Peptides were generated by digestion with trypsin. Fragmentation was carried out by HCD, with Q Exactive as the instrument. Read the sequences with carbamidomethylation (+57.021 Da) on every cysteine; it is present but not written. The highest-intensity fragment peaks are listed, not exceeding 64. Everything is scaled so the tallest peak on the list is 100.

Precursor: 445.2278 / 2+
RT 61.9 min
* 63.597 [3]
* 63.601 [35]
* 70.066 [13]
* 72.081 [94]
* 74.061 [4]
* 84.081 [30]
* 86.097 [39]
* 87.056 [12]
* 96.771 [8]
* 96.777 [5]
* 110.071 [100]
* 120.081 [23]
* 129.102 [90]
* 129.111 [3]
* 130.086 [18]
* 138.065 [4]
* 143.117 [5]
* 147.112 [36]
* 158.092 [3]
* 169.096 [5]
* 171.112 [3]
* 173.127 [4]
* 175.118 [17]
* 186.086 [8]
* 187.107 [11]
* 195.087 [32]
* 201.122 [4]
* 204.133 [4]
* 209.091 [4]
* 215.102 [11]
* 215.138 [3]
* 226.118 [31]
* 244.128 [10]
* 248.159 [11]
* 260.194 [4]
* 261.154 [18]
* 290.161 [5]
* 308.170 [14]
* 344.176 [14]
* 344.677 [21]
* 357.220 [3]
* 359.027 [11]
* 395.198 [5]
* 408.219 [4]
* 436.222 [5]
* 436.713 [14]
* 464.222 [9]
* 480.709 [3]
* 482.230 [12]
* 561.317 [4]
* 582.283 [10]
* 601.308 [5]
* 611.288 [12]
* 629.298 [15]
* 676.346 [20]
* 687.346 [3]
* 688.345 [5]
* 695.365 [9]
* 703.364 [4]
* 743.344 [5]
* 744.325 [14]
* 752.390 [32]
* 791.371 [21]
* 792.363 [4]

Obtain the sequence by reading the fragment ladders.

With a charge of 2+, the precursor at m/z 445.2278 amounts to 888.441 Da as a neutral molecule.

y ions, from the C-terminus, starting at water plus a proton (19.018):
y1 147.112: +128.094 = K
y2 261.154: +114.042 = N
y3 408.219: +147.065 = F
y5 582.283: +174.064 = tentatively S + S
y6 695.365: +113.082 = L/I
y7 752.390: +57.025 = G
End of the y ladder to MH+: 137.06 = H

b series | from N-terminus | start H+ (1.007):
b2 195.087: +194.080 = a gap that fits G + H (order open)
b3 308.170: +113.083 = L/I
b4 395.198: +87.028 = S
b5 482.230: +87.032 = S
b6 629.298: +147.068 = F
b7 743.344: +114.046 = N
From the last b ion up to MH+ less water: 128.09 = K

The match is HGLSSFNK (calculated mass 888.445 Da). The mass differences alone cannot distinguish L from I.

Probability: 99%
Assignments: imm. K-NH3 = 84.081, imm. L/I = 86.097, imm. N = 87.056, imm. H = 110.071, imm. F = 120.081, y1-H2O = 129.102, y1-NH3 = 130.086, internal-GL-CO = 143.117, y1 = 147.112, internal-GL = 171.112, internal-LS-CO = 173.127, b2 = 195.087, internal-LS = 201.122, y2-NH3 = 244.128, y2 = 261.154, b3-H2O = 290.161, b3 = 308.170, b4 = 395.198, y3 = 408.219, parent-H2O(2+) = 436.222, parent-NH3(2+) = 436.713, b5-H2O = 464.222, b5 = 482.230, y5 = 582.283, a6 = 601.308, b6-H2O = 611.288, b6 = 629.298, y6 = 695.365, b7 = 743.344, y7 = 752.390